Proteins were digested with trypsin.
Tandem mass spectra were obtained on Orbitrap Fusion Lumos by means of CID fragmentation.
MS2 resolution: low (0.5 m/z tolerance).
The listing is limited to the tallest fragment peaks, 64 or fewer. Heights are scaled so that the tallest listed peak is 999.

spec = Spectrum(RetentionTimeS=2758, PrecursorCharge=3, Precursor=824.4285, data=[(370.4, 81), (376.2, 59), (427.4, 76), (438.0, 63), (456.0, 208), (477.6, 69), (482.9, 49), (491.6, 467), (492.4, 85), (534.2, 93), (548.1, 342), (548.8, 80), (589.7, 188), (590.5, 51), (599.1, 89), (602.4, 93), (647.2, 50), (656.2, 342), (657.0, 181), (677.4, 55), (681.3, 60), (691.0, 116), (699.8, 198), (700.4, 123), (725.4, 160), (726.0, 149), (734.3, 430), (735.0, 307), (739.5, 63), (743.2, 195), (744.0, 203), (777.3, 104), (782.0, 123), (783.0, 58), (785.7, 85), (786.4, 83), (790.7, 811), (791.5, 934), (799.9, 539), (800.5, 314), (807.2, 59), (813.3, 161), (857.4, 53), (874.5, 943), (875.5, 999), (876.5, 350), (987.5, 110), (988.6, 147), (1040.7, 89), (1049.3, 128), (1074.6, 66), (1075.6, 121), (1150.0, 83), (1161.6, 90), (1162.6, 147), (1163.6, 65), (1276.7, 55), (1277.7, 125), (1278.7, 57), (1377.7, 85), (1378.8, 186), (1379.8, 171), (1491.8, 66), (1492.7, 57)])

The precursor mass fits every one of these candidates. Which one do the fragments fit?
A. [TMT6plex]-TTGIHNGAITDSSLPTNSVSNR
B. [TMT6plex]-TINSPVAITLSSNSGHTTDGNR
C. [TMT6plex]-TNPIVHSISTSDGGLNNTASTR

A, that is, [TMT6plex]-TTGIHNGAITDSSLPTNSVSNR. Matching b and y ions: 20 for A, 2 for B and 5 for C.

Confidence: very high, 99%
Assignments: b5 2+ = 370.4, y3 = 376.2, b6 2+ = 427.4, y8 2+ = 438.0, b7 2+ = 456.0, b8 2+ = 491.6, b9 2+ = 548.1, b4 = 602.4, b11 2+ = 656.2, b12 2+ = 699.8, b5 = 739.5, b13 2+ = 743.2, y7 = 777.3, b14 2+ = 799.9, y8-NH3 = 857.4, y8 = 874.5, y9 = 987.5, y10 = 1074.6, y11 = 1161.6, y12 = 1276.7, y13 = 1377.7